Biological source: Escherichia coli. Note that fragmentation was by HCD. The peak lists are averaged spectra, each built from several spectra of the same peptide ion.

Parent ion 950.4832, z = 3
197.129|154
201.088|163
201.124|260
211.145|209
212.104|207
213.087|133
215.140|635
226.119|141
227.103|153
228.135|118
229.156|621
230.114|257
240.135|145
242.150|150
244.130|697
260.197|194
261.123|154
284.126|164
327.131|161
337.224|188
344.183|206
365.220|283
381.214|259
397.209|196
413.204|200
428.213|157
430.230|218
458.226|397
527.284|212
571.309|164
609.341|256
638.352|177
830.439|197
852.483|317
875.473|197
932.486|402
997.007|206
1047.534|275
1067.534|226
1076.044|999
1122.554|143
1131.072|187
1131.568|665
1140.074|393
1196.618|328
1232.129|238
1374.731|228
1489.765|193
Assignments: 201.088 -> int(EA), 201.124 -> b2, 240.135 -> b3-H2O, 242.150 -> int(LQ), 260.197 -> y2, 430.230 -> a5, 458.226 -> b5, 571.309 -> b6, 830.439 -> y15++, 875.473 -> y7, 932.486 -> y17++, 997.007 -> y18++, 1047.534 -> y19++, 1067.534 -> y20-NH3++, 1076.044 -> y20++, 1122.554 -> b22-H2O++, 1131.072 -> y21-H2O++, 1131.568 -> b22++, 1140.074 -> y21++, 1196.618 -> y22++, 1232.129 -> y23++, 1374.731 -> y12, 1489.765 -> y13
ID: LSGEALQGTEGFGIDASILDRMAQEIK
Probability correct: 0.99
Calculated monoisotopic mass: 2848.4277 Da
Cleavages seen: 14 of 26
Protein: Uridylate kinase (pyrH, P0A7E9)
Location: 16-42
Order not fixed by the main ion series: L1-S2, G3-E4, G11-F12, G13-I14, A16-D20, R21-M22, A23-E25, I26-K27